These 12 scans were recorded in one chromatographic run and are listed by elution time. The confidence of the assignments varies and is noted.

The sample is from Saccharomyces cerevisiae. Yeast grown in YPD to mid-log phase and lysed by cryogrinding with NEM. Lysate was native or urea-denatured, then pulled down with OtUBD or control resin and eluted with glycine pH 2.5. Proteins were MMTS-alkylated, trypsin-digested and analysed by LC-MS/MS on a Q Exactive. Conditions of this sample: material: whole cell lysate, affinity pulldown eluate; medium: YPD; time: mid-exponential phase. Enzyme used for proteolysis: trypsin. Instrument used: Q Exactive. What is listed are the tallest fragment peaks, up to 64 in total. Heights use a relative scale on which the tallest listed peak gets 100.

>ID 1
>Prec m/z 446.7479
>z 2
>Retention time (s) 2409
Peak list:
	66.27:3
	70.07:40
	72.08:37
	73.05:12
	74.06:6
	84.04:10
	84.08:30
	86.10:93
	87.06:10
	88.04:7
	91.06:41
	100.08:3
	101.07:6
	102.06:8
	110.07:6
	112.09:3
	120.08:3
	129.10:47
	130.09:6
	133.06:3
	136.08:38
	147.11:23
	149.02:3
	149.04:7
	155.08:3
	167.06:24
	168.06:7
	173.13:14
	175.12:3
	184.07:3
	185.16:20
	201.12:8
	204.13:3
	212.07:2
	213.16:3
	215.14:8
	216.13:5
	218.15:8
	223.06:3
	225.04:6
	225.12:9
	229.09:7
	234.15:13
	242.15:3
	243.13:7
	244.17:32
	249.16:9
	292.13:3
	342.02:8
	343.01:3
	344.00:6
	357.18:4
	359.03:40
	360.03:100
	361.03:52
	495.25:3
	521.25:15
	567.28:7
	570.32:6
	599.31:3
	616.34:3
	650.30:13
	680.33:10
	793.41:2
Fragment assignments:
147.11	y(1) +K
204.13	y(2) +G
495.25	y(5) +GAY
680.33	y(7) +GQ
213.16	b(2) +VL
129.10	y(1)-H2O
130.09	y(1)-NH3
185.16	a(2)
292.13	int(GAY)
72.08	Imm-V
84.04	Imm-Q-NH3
84.08	Imm-K-NH3
86.10	Imm-L/I
101.07	Imm-Q
136.08	Imm-Y
Ranking:
1) VLGQGAYGK, probability 0.99

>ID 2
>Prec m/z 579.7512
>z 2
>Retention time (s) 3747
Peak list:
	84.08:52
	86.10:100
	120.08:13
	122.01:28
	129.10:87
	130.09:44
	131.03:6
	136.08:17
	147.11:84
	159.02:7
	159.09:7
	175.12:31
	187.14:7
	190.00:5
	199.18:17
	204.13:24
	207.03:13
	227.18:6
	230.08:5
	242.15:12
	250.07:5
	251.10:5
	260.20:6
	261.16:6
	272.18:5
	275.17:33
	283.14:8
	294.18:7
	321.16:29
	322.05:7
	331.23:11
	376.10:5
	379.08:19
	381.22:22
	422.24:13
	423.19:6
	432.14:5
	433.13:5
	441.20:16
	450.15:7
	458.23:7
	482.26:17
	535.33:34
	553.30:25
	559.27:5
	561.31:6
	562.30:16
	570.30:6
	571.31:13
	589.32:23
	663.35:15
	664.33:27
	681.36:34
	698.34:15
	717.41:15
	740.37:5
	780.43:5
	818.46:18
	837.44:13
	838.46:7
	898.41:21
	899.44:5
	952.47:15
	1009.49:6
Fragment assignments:
147.11	y(1) +K
294.18	y(2) +F
381.22	y(3) +S
482.26	y(4) +T
553.30	y(5) +A
681.36	y(6) +Q
780.43	y(7) +V
837.44	y(8) +G
952.47	y(9) +D
1009.49	y(10) +G
207.03	b(2) +C(mmts)G
322.05	b(3) +D
379.08	b(4) +G
129.10	y(1)-H2O
130.09	y(1)-NH3
663.35	y(6)-H2O
664.33	y(6)-NH3
122.01	a(1)
230.08	int(GDG)
84.08	Imm-K-NH3
120.08	Imm-F
Ranking:
1) C(mmts)GDGVQATSFK, probability 0.99

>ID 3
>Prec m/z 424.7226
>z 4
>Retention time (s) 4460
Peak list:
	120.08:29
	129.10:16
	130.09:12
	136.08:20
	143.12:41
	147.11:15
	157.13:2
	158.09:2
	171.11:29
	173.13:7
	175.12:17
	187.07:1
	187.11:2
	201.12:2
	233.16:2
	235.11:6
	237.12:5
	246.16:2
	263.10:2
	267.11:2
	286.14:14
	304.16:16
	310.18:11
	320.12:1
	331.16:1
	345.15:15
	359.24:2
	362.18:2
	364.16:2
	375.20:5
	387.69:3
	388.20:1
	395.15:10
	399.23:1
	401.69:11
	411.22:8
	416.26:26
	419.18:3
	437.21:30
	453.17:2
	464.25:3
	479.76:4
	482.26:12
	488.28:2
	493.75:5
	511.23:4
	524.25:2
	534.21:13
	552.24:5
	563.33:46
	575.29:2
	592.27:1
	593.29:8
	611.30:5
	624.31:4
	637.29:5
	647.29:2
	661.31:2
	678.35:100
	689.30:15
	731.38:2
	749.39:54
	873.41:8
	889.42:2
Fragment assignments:
147.11	y(1) +K
310.18	y(2) +Y
411.22	y(3) +T
482.26	y(4) +A
611.30	y(5) +E
552.24	b(5)
689.30	b(6) +H
345.15	b(6)^2
401.69	b(7)^2 +I
873.41	b(8) +A
437.21	b(8)^2
493.75	b(9)^2 +I
129.10	y(1)-H2O
130.09	y(1)-NH3
464.25	y(4)-H2O
593.29	y(5)-H2O
453.17	int(HDAE)
136.08	Imm-Y
Ranking:
1) VHDAEHIAIVEATYK, probability 0.99

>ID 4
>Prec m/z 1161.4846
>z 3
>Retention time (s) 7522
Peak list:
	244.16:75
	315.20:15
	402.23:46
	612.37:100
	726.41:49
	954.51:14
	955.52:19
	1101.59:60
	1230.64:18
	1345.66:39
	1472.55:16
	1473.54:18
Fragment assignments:
244.16	y(2) +PK
315.20	y(3) +A
402.23	y(4) +S
612.37	y(6) +PI
726.41	y(7) +N
954.51	y(9) +DL
1101.59	y(10) +F
1230.64	y(11) +E
1345.66	y(12) +D
1472.55	b(12)
Ranking:
1) KYNDTEEEM(ox)NAMDYEEEDEFDLNPISAPK, probability 0.45
2) KYNDTEEEMNAM(ox)DYEEEDEFDLNPISAPK, probability 0.45
Positional isomers that this scan does not fully resolve.

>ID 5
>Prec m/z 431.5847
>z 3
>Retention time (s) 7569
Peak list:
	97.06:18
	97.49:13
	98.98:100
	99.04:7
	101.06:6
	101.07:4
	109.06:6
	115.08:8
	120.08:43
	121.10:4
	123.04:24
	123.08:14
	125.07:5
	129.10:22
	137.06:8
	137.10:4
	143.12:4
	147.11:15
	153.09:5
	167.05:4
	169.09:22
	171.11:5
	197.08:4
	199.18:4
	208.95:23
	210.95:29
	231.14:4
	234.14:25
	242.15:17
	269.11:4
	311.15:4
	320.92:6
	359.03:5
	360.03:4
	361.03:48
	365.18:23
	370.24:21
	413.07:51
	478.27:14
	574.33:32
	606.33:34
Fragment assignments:
147.11	y(1) +K
234.14	y(2) +S
365.18	y(3) +M
478.27	y(4) +I
606.33	y(6) +GA
370.24	b(4)
574.33	b(6) +FG
129.10	y(1)-H2O
109.06	y(2)-NH3^2
242.15	int(GIA)
120.08	Imm-F
Ranking:
1) KGIAFGLGAIMSK, probability 0.99

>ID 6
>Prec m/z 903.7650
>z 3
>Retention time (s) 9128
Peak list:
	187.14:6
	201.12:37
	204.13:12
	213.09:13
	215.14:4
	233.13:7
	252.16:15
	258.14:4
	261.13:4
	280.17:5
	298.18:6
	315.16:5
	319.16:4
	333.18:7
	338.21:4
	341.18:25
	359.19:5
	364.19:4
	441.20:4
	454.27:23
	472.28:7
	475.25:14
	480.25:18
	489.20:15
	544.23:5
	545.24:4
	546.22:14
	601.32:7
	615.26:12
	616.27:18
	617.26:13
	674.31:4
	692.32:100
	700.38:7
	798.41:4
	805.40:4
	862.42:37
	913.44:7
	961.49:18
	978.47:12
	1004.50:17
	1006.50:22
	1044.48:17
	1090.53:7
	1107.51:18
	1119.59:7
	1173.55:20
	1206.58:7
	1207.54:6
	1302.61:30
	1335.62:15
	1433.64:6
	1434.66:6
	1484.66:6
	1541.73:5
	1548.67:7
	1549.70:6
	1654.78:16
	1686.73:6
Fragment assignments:
204.13	y(2) +GK
333.18	y(3) +E
480.25	y(4) +F
692.32	y(6) +PD
805.40	y(7) +L
862.42	y(8) +G
961.49	y(9) +V
1090.53	y(10) +E
1302.61	y(12) +PD
1433.64	y(13) +M
1548.67	y(14) +D
1173.55	y(21)^2
201.12	b(2) +SI
364.19	b(3) +Y
315.16	y(3)-H2O
674.31	y(6)-H2O
1006.50	b(9)-H2O
213.09	int(PD)
280.17	int(PTV-H2O)
298.18	int(PTV)
441.20	int(PDEV)
475.25	int(IYPT)
489.20	int(PDFE)
Ranking:
1) SIYPTVYSLHDMPDEVGLPDFEGK, probability 0.99

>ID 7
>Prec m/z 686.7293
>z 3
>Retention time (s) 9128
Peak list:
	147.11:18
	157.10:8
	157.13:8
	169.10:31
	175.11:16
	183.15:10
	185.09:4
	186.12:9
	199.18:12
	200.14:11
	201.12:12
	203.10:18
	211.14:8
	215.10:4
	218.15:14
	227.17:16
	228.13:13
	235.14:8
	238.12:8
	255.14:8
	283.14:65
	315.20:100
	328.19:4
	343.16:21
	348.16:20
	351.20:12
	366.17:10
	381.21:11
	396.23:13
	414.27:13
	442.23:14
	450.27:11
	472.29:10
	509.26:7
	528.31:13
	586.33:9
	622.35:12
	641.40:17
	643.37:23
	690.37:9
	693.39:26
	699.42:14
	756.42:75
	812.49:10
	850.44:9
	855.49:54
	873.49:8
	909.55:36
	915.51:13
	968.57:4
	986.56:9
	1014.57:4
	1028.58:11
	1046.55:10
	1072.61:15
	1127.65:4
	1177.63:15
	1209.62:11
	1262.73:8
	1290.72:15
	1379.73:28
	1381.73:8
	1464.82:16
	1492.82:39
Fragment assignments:
472.29	y(4)
586.33	y(5) +N
699.42	y(6) +L
812.49	y(7) +L
909.55	y(8) +P
1072.61	y(9) +Y
873.49	b(8)
986.56	b(9) +I
228.13	y(4)-NH3^2
Ranking:
1) KLAFPTNTIYPLLNPSLR, probability 0.90

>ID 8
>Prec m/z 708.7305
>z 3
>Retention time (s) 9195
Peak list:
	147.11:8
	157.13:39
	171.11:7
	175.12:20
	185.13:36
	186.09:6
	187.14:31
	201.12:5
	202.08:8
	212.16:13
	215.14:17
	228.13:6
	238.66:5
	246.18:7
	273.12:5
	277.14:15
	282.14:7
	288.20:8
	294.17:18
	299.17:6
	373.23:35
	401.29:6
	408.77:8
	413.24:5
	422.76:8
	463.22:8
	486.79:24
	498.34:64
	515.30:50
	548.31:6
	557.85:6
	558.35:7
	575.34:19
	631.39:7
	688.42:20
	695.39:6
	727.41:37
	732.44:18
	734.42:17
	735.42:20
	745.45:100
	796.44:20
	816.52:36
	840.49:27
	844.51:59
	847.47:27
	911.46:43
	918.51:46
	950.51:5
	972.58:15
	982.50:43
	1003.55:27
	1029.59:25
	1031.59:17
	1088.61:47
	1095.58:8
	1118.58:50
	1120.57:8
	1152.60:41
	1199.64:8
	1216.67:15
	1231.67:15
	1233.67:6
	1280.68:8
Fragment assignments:
175.12	y(1) +R
288.20	y(2) +L
401.29	y(3) +L
548.31	y(4) +M(ox)
695.39	y(5) +F
796.44	y(6) +T
911.46	y(7) +D
982.50	y(8) +A
1095.58	y(9) +L
1152.60	y(10) +G
1280.68	y(11) +Q
294.17	b(2) +HR
575.34	b(5) +PIA
688.42	b(6) +L
745.45	b(7) +G
373.23	b(7)^2
844.51	b(8) +V
422.76	b(8)^2
972.58	b(9) +Q
486.79	b(9)^2
1029.59	b(10) +G
515.30	b(10)^2
631.39	y(5)-CH4SO
732.44	y(6)-CH4SO
847.47	y(7)-CH4SO
918.51	y(8)-CH4SO
1031.59	y(9)-CH4SO
1088.61	y(10)-CH4SO
1216.67	y(11)-CH4SO
277.14	b(2)-NH3
816.52	a(8)
157.13	int(IA-CO)
171.11	int(LG)
185.13	int(IA)
186.09	int(QG)
228.13	int(VQ)
299.17	int(QGL)
Ranking:
1) HRPIALGVQGLADTFM(ox)LLR, probability 0.99

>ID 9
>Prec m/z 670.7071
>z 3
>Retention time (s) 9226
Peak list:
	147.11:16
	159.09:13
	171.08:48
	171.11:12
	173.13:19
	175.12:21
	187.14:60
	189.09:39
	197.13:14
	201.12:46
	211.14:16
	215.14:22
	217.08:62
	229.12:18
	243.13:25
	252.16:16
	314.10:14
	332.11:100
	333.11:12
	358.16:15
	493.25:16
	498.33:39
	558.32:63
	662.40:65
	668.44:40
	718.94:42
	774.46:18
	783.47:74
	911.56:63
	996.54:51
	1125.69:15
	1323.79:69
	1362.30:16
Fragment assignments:
175.12	y(1) +R
498.33	y(4) +PLL
668.44	y(6) +GL
783.47	y(7) +D
911.56	y(8) +K
1125.69	y(10) +TL
1323.79	y(12) +PT
662.40	y(12)^2
718.94	y(13)^2 +L
217.08	b(2) +TD
332.11	b(3) +D
774.46	y(14)-H2O^2
314.10	b(3)-H2O
189.09	a(2)
171.11	int(GL)
187.14	int(TL-CO)
197.13	int(TL-H2O)
201.12	int(DL-CO)
211.14	int(LP)
215.14	int(TL)
229.12	int(DL)
243.13	int(LE)
358.16	int(DLE)
Ranking:
1) TDDLELPTTLKDGLPLLR, probability 0.99

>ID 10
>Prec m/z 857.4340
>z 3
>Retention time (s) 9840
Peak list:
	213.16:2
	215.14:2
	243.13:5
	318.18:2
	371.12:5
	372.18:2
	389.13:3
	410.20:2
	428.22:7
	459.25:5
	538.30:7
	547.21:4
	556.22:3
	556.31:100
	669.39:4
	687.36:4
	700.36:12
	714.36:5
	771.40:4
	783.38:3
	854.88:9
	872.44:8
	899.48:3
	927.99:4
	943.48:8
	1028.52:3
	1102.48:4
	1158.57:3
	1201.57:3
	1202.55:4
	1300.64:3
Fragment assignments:
459.25	y(4)
556.31	y(5) +P
669.39	y(6) +L
899.48	y(8) +ET
1028.52	y(9) +E
389.13	b(4)
1102.48	b(11)
538.30	y(5)-H2O
371.12	b(4)-H2O
213.16	int(LV)
215.14	int(TL)
243.13	int(LE)
372.18	int(LEE)
410.20	int(PPSQ)
Ranking:
1) DGESVDASDLLVVLEEETLPPSQK, probability 0.90

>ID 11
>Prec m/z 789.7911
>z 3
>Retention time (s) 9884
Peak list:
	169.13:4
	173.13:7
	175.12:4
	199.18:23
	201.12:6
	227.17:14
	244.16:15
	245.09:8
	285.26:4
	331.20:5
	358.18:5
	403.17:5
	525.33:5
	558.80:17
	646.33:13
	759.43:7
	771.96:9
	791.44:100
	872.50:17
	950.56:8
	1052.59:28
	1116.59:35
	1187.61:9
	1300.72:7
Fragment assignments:
244.16	y(2) +PK
331.20	y(3) +S
646.33	y(6) +SEV
759.43	y(7) +I
872.50	y(8) +L
1116.59	y(10) +PM(ox)
558.80	y(10)^2
1187.61	y(11) +A
1300.72	y(12) +L
227.17	b(2) +II
1052.59	y(10)-CH4SO
950.56	b(11)-H2O
199.18	a(2)
173.13	int(IS-CO)
201.12	int(IS)
245.09	int(PM(ox))
358.18	int(PM(ox)L)
Ranking:
1) IISGLGVGGITVLAPM(ox)LISEVSPK, probability 0.90

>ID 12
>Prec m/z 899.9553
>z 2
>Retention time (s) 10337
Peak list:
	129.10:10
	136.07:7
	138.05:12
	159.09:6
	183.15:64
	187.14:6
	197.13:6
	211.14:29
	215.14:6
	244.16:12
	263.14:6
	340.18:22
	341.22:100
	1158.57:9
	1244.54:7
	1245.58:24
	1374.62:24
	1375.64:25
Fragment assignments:
244.16	y(2) +PK
341.22	y(3) +P
1158.57	y(9)
1245.58	y(10) +S
1374.62	y(11) +E
215.14	b(2) +IT
129.10	y(1)-H2O
197.13	b(2)-H2O
187.14	a(2)
183.15	int(PI-CO)
211.14	int(PI)
340.18	int(PIE)
1375.64	y(11) iso1
Ranking:
1) ITPIESFFNFFDPPK, probability 0.90